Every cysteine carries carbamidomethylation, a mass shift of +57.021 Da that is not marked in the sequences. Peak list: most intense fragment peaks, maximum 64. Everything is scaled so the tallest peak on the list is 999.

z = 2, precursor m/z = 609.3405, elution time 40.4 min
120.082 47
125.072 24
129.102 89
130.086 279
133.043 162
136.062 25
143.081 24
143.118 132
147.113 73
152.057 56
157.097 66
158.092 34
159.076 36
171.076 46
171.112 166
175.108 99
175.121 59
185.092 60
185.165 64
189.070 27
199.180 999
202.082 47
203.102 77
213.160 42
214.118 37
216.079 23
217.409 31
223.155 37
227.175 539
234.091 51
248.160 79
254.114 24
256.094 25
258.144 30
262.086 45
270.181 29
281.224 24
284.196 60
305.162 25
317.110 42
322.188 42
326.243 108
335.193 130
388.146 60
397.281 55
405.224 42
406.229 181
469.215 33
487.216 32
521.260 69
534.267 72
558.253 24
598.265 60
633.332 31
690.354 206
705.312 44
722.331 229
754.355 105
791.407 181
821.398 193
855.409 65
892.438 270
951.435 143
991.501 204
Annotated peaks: y(1)-H2O (129.10), y(1)-NH3 (130.09), int VA-CO (143.12), y(1) (147.11), int AS (159.08), int VA (171.11), int IV-CO (185.17), a(2) (199.18), int NS (202.08), int IV (213.16), int VN (214.12), b(2) (227.18), y(2) (248.16), int VAV (270.18), int IVA (284.20), int NSD (317.11), b(3) (326.24), y(3) (335.19), int NSDA (388.15), b(4) (397.28), y(4) (406.23), y(5) (521.26), y(7)-NH3 (705.31), y(7) (722.33), y(8) (821.40), y(9) (892.44), y(10) (991.50)
Candidates: {"LIVAVNSDASTK": "almost certain, 99%"}
Mods: none; Theoretical neutral mass: 1216.6663 Da; Error: +0.1 ppm; Share of listed intensity explained: 66%; Backbone bonds with an ion: 9 of 11; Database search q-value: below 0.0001; Protein match: Bifunctional protein HldE (hldE, B4EW46); Protein positions: 370-381; Residues whose order the peaks leave open: N6-S7

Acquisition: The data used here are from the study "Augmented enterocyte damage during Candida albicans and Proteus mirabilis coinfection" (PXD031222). Species in the dataset: Candida albicans and Proteus mirabilis HI4320. Sample details: strain: HI4320; medium: KBM cell culture medium; treatment: none (unconditioned medium); time: 5 h. For digestion, trypsin was used. The peptides were measured on Q Exactive HF.